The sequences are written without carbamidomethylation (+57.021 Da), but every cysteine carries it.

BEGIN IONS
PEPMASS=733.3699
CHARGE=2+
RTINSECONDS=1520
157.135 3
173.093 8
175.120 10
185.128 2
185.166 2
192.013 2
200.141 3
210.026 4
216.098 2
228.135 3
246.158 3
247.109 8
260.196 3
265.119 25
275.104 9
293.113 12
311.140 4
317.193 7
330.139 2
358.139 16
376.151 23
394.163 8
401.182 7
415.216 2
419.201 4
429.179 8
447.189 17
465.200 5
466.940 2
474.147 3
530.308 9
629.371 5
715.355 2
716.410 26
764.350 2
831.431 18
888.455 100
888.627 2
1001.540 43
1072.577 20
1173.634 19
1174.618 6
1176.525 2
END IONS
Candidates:
1) EYTALGDSVNVAAR: secure, 99%
Precursor mass error: +3.0 ppm
Share of listed intensity explained: 80%
Bonds covered: 11 of 13
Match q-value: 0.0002
Observed mass: 1464.725 Da
Order not fixed by the main ion series: E1-Y2, N10-V11
Interpreted peaks: 157.135 [internal AL-CO] | 173.093 [internal TA] | 175.120 [y1] | 185.128 [internal AL] | 246.158 [y2] | 265.119 [a2] | 275.104 [b2-H2O] | 293.113 [b2] | 317.193 [y3] | 376.151 [b3-H2O] | 394.163 [b3] | 447.189 [b4-H2O] | 465.200 [b4] | 530.308 [y5] | 629.371 [y6] | 716.410 [y7] | 831.431 [y8] | 888.455 [y9] | 1001.540 [y10] | 1072.577 [y11] | 1173.634 [y12]

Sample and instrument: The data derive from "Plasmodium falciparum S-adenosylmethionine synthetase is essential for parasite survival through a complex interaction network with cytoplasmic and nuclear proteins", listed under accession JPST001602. Recorded for this sample: organism: Plasmodium falciparum; strain: NF54; extract: streptavidin pull-down of biotinylated proteins; method: nanoLC-MS/MS Orbitrap Exploris 480 DDA positive mode. The proteins underwent trypsin digestion. Spectra were acquired by HCD fragmentation.